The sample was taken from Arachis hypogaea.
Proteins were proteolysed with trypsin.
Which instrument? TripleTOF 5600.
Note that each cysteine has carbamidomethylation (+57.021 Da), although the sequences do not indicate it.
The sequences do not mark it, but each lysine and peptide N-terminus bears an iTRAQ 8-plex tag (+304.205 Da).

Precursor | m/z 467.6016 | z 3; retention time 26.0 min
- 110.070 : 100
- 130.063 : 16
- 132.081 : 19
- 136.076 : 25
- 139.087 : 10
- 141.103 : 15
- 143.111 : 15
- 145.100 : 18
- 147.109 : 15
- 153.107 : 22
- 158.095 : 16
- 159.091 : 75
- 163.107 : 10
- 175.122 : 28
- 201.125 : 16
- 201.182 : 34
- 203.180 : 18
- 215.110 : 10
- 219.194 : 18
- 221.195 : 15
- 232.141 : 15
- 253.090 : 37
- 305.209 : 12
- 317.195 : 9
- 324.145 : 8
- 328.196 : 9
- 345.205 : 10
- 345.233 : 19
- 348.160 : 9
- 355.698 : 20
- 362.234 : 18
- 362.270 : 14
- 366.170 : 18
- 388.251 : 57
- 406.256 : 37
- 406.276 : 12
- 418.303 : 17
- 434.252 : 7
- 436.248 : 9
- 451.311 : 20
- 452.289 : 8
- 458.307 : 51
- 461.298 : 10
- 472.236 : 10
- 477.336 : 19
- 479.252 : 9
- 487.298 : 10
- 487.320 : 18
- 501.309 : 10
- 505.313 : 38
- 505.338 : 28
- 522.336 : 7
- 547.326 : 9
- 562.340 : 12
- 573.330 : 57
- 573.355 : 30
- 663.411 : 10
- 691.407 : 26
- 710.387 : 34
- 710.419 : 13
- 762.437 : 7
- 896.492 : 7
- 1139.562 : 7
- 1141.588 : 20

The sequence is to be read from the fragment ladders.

Neutral mass 1399.783 Da (precursor m/z 467.6016, 3+).

y-ion series, C-terminus onward, starting at 19.018 (water plus a proton):
y1 175.122: +156.104 = R
y2 232.141: +57.019 = G
y3 345.233: +113.092 = L/I
y4 458.307: +113.074 = L/I
y5 573.330: +115.023 = D
y6 710.387: +137.057 = H
MH+ exceeds the last y ion by 690.40, corresponding to an unresolved gap

b ladder, starting at 1.007 for a proton, read from the N-terminus:
b1 406.256: +405.249 = T with the terminal +304.21
b2 505.338: +99.082 = V
b3 691.407: +186.069 = W

The peptide comes out as TVWHDLIGR, calculated mass 1399.788 Da. Note that the steps do not separate L from I.

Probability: 99%
Matched peaks: 175.122 y1+; 232.141 y2+; 345.233 y3+; 458.307 y4+; 573.330 y5+; 710.387 y6+; 355.698 y6++; 896.492 y7+; 406.256 b1+; 505.338 b2+; 691.407 b3+; 472.236 b5++; 158.095 y1-NH3+; 215.110 y2-NH3+; 328.196 y3-NH3+; 487.320 b2-H2O+; 477.336 a2+; 663.411 a3+; 253.090 int. HD; 324.145 int. WH; 366.170 int. HDL; 479.252 int. HDLI; 110.070 imm H; 159.091 imm W; 305.209 intact tag